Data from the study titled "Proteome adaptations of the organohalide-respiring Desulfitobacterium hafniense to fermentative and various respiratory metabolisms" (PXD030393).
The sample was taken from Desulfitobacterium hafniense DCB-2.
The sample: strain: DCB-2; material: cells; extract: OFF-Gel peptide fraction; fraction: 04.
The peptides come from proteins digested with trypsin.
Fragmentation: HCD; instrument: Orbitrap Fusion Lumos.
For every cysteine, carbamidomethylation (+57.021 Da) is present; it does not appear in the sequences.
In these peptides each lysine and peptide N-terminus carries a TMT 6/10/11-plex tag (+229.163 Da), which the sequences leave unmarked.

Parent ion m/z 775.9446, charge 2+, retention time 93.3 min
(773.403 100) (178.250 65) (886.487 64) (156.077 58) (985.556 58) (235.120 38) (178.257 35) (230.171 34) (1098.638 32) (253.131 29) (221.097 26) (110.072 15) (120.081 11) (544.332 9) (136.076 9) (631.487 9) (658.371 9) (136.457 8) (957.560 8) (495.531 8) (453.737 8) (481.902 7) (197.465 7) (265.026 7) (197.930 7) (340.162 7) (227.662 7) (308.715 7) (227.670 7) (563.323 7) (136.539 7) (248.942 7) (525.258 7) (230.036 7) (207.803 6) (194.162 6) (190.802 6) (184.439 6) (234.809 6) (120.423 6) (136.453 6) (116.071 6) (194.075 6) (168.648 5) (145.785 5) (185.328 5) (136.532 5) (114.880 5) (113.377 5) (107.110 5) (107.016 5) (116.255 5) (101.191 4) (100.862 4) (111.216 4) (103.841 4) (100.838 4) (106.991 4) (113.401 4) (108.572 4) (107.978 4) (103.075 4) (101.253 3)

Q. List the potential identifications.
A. LSNNDIVIISPH (0.99)

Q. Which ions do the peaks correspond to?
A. 773.40 [b5], 886.49 [b6], 156.08 [y1], 985.56 [b7], 235.12 [y2-H2O], 230.17 [cleaved tag], 1098.64 [b8], 253.13 [y2], 110.07 [imm(H)], 544.33 [b3], 658.37 [b4], 957.56 [a7], 340.16 [y3]